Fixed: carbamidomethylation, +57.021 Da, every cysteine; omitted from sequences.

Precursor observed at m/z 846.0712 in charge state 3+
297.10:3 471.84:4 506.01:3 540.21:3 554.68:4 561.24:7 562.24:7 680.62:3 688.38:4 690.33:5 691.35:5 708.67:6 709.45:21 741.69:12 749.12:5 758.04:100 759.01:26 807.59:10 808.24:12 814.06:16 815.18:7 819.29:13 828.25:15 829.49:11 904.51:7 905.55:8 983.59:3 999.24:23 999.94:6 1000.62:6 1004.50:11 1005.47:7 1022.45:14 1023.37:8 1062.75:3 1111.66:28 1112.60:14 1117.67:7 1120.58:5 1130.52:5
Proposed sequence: QADPQPQAWPPPDS[Phospho]PVRVDTVR 80%; alternatively QADPQPQAWPPPDSPVRVDT[Phospho]VR 5%
Protein match: KN motif and ankyrin repeat domain-containing protein 2 (KANK2, Q63ZY3)
Location: 310-331
Organism: Homo sapiens
Neutral mass: 2535.192 Da
Fragment assignments under the best match: 554.68 y9(2+) | 758.04 y13(2+) | 999.24 y17(2+) | 1111.66 y19(2+) | 741.69 y19(3+) | 540.21 b5 | 1022.45 b9 | 1062.75 y19-98(2+) | 297.10 b3-18 | 819.29 b8-17 | 1004.50 b9-18 | 1023.37 b9+i

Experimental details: This sample is of Homo sapiens origin. The study asks how the paralogous pseudokinases NRBP1 and NRBP2 regulate LINE1 retrotransposition. Endogenous NRBP1/2 was immunoprecipitated from MCF-7 cells with an antibody recognising both proteins and compared with a normal rabbit IgG control, in three replicates, to define the interactome. Experimental condition: strain: MCF-7; material: cells; extract: immunoprecipitate, in-gel trypsin digest. Cleaved with trypsin. Low-resolution MS/MS; allow 0.5 m/z on fragment masses.